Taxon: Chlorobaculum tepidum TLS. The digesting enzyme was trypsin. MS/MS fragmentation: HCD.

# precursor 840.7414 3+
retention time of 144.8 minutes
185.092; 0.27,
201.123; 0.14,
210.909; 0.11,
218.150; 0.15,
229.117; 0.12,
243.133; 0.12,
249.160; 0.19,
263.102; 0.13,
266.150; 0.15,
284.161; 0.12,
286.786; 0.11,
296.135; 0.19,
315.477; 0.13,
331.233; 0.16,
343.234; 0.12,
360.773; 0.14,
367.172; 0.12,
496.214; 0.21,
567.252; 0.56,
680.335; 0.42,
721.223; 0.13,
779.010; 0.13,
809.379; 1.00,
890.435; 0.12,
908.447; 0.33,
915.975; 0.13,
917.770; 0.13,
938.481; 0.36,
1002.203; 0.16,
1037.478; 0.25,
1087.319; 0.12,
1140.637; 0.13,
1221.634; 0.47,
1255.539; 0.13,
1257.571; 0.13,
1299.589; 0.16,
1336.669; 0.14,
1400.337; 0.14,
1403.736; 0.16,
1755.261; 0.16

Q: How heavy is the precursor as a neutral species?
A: In daltons, 2519.202, from (m/z − 1.00728) × 3.

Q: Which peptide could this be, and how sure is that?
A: TGHAEAIEVEFDPSVVSYEELAK
Match probability: 99%

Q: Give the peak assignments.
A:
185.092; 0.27 [internal-PS],
201.123; 0.14 [y2-NH3],
210.909; 0.11 [?],
218.150; 0.15 [y2],
229.117; 0.12 [internal-EV],
243.133; 0.12 [internal-IE],
249.160; 0.19 [?],
263.102; 0.13 [internal-FD],
266.150; 0.15 [internal-PSV-H2O],
284.161; 0.12 [internal-PSV],
286.786; 0.11 [?],
296.135; 0.19 [b3],
315.477; 0.13 [?],
331.233; 0.16 [y3],
343.234; 0.12 [?],
360.773; 0.14 [?],
367.172; 0.12 [b4],
496.214; 0.21 [b5],
567.252; 0.56 [b6],
680.335; 0.42 [b7],
721.223; 0.13 [?],
779.010; 0.13 [?],
809.379; 1.00 [b8],
890.435; 0.12 [b9-H2O],
908.447; 0.33 [b9],
915.975; 0.13 [?],
917.770; 0.13 [?],
938.481; 0.36 [y8],
1002.203; 0.16 [?],
1037.478; 0.25 [?],
1087.319; 0.12 [?],
1140.637; 0.13 [?],
1221.634; 0.47 [y11],
1255.539; 0.13 [?],
1257.571; 0.13 [?],
1299.589; 0.16 [b12],
1336.669; 0.14 [y12],
1400.337; 0.14 [?],
1403.736; 0.16 [?],
1755.261; 0.16 [?]

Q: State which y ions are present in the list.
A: y2, y3, y8, y11 and y12.